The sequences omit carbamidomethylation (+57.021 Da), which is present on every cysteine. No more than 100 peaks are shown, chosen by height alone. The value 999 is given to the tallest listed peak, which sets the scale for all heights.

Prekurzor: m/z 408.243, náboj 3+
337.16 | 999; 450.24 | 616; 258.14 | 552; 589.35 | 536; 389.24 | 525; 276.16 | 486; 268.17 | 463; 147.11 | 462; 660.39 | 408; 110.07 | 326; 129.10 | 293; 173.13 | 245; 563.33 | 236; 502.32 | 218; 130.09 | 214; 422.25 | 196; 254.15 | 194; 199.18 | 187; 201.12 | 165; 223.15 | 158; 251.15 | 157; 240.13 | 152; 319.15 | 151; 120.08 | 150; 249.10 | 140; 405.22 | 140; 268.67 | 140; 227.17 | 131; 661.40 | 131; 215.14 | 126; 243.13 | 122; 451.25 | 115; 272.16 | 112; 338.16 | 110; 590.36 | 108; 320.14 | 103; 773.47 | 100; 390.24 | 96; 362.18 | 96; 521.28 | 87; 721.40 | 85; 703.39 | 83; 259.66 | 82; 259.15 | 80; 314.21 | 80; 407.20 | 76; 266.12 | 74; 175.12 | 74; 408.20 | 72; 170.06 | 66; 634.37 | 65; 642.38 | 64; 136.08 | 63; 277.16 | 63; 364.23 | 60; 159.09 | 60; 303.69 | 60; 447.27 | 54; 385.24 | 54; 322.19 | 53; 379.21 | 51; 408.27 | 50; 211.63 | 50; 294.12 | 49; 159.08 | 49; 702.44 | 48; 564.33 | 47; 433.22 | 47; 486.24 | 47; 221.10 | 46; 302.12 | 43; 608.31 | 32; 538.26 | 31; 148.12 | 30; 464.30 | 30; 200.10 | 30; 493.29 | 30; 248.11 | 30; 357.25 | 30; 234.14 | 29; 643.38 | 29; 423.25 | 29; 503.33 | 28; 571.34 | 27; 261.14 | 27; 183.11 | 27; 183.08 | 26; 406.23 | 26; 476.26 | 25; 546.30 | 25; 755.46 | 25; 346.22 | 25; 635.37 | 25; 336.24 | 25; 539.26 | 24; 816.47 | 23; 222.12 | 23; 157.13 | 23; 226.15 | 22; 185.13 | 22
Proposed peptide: AQHIIGTLIEK
Probability: 99%
Formula: C55H95N15O16
Bonds covered: 8 of 10
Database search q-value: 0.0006
Neutral mass: 1221.707 Da
Order not shown by the fragments: A1-Q2, G6-T7
Peak identities:
imm(H)	110.07
y1-H2O	129.10
y1-NH3	130.09
y1	147.11
y1 13C	148.12
int GT	159.08
b2-NH3	183.08
int II-CO	199.18
b2	200.10
int TL	215.14
int HI-CO	223.15
int II	227.17
int IE	243.13
int HI	251.15
int IGT-H2O	254.15
y2-H2O	258.14
y2-H2O 13C	259.15
int QH	266.12
int IGT	272.16
y2	276.16
y2 13C	277.16
b3-H2O	319.15
b3-NH3	320.14
y6-NH3²⁺	322.19
b3	337.16
b3 13C	338.16
int HII	364.23
int QHI	379.21
int IIGT	385.24
y3	389.24
y3 13C	390.24
a4	422.25
a4 13C	423.25
b4-NH3	433.22
b4	450.24
b4 13C	451.25
y4	502.32
y4 13C	503.33
b5-NH3	546.30
b5	563.33
b5 13C	564.33
y6-H2O	642.38
y6-H2O 13C	643.38
y6	660.39
y6 13C	661.40
b7-H2O	703.39
b7	721.40
y7-H2O	755.46
y7	773.47
b8-H2O	816.47

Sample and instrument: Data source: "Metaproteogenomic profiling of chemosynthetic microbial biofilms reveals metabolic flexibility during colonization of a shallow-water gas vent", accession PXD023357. Sample conditions: organism: microbial mat metagenome (Epsilon- and Gammaproteobacteria); material: filamentous microbial biofilm; setting: shallow-water marine gas vent, about 3 m depth; extract: total protein, Laemmli buffer and urea, in-gel trypsin digest; method: label-free nanoLC-MS/MS, C18, Q Exactive HF, data-dependent acquisition. enzyme=trypsin.